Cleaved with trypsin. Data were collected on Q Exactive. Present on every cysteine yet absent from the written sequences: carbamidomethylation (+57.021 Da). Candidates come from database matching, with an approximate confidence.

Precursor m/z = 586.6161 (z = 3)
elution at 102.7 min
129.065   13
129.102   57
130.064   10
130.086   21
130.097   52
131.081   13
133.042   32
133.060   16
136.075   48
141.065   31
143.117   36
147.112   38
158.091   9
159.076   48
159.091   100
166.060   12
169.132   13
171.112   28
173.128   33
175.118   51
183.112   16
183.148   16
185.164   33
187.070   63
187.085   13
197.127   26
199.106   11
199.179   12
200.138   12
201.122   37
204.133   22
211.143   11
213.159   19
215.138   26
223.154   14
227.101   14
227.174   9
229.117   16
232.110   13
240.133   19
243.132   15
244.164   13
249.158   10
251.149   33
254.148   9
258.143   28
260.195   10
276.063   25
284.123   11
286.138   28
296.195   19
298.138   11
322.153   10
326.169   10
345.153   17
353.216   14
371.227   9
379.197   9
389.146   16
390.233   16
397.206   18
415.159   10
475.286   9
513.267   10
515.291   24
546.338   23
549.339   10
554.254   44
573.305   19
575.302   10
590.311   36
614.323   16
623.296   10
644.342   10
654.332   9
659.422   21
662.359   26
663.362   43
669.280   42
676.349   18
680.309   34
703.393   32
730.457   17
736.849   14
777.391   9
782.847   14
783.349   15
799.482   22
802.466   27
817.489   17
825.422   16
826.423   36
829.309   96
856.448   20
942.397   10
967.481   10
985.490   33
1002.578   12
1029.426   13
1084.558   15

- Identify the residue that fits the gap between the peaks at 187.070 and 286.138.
  The two peaks differ by 99.068; this matches valine (V), residue mass 99.068.

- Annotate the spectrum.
  y(1) +K = 147.112, y(2) +G = 204.133, y(4) +SV = 390.233, y(6) +SH = 614.323, y(8) +EL = 856.448, y(9) +E = 985.490, y(10) +V = 1084.558, y(12)(2+) +DC = 680.309, y(13)(2+) +I = 736.849, b(2) +GE = 187.070, b(3) +V = 286.138, y(1)-H2O = 129.102, y(1)-NH3 = 130.086, y(9)-H2O = 967.481, a(2) = 159.076, a(3) = 258.143, immonium C(cam) = 133.042

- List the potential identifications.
  GEVIDCVEELSHSVGK
Probability correct: 99%

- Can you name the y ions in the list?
  y1, y2, y4, y6, y8, y9, y10, y12 and y13.